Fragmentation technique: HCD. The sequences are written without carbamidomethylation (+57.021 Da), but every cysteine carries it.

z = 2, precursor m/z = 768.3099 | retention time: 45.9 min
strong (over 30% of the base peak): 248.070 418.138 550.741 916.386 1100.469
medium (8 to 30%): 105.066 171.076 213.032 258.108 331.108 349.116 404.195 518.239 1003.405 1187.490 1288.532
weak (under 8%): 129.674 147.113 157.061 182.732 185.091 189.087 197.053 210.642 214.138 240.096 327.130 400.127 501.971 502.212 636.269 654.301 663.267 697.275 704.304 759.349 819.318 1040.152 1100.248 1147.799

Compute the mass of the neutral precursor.
Mass (neutral) 1534.605 Da, computed as (m/z − 1.00728) × 2.

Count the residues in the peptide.
Its length is 14 residues.

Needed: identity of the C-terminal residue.
Lysine [K].

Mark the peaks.
y1 +K	147.113
y3 +PC	404.195
y4 +N	518.239
y6 +GE	704.304
y7 +D	819.318
y8 +P	916.386
y9 +S	1003.405
y9^2+	502.212
y10 +P	1100.469
y10^2+	550.741
y11 +S	1187.490
y12 +T	1288.532
b2 +SC	248.070
b3 +T	349.116
y12-NH3^2+	636.269
b3-H2O	331.108
b4-H2O	418.138
internal TS-H2O	171.076
internal SP	185.091
internal TS	189.087

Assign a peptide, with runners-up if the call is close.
{"SCTSPSPDGENPCK": 0.99}

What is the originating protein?
Protein phosphatase 1 regulatory subunit 14D (PPP1R14D, Q9NXH3), residues 8 to 21.

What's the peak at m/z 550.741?
The peak at m/z 550.741 comes from y10^2+, that is, the last 10 residues (PSPDGENPCK), charge 2+.

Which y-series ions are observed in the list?
y1, y3, y4, y6, y7, y8, y9, y10, y11 and y12.